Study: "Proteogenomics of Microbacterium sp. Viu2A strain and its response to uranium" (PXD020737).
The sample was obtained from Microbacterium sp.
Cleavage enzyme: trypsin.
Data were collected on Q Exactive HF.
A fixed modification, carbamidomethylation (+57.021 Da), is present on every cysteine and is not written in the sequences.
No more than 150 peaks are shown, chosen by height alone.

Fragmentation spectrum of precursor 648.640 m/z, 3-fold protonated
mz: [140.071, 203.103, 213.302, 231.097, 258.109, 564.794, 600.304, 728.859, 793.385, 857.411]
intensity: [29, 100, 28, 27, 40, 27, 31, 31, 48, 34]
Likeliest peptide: TEQEEQAEQPTSSAPRR
Probability: 90%
Modified residues: none
Theoretical neutral mass: 1942.8981 Da
Intensity explained: 85%
Neutral mass: 1942.898 Da
Stretches of unproven order: T1-E2, E5-Q6, E8-R17
Annotation: 203.103: a2 | 231.097: b2 | 258.109: int EQ | 564.794: y10²⁺ | 600.304: y11²⁺ | 728.859: y13²⁺ | 793.385: y14²⁺ | 857.411: y15²⁺